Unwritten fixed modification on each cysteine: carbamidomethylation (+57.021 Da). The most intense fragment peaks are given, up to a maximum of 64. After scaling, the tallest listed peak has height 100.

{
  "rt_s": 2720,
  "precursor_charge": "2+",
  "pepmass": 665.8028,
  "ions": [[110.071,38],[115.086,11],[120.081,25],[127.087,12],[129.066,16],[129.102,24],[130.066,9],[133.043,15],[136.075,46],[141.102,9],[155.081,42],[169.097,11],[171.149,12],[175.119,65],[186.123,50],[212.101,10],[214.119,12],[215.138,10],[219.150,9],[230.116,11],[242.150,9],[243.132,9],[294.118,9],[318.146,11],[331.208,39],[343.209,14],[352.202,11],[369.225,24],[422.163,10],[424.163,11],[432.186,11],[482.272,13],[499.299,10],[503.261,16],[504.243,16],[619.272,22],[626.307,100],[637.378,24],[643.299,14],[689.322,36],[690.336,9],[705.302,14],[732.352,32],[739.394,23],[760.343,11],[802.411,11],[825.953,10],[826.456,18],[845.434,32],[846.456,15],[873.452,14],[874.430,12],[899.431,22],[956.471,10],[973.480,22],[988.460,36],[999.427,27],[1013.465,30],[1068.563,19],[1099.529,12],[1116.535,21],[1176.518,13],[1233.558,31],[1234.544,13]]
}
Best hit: PGYNCLPCPPR [99%]
PTMs: only the fixed ones | Molecular formula: C57H87N17O16S2 | Theoretical neutral mass: 1329.5958 Da | Precursor error: -3.6 ppm | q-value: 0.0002 | Protein match: Thrombospondin-1 (THBS1, P07996) | Organism: Homo sapiens | Observed mass: 1329.591 Da | Peptide ends: one end was not made by the enzyme | Order not shown by the fragments: P7-C8
Matched peaks: 175.119 -> y1 +R, 369.225 -> y3 +PP, 626.307 -> y5 +PC, 739.394 -> y6 +L, 899.431 -> y7 +C, 1013.465 -> y8 +N, 1176.518 -> y9 +Y, 1233.558 -> y10 +G, 155.081 -> b2 +PG, 318.146 -> b3 +Y, 432.186 -> b4 +N, 705.302 -> b6 +CL, 352.202 -> y3-NH3, 127.087 -> a2, 133.043 -> imm. C(cam), 136.075 -> imm. Y

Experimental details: The sample originates from Homo sapiens. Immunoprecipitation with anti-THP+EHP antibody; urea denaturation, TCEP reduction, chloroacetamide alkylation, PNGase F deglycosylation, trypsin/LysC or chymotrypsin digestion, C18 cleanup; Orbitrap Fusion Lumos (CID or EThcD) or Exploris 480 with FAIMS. The sample: material: urine; method: Orbitrap Exploris 480, FAIMS 3 compensation voltages, 180 min gradient. The proteins underwent trypsin digestion. Frag. method: HCD.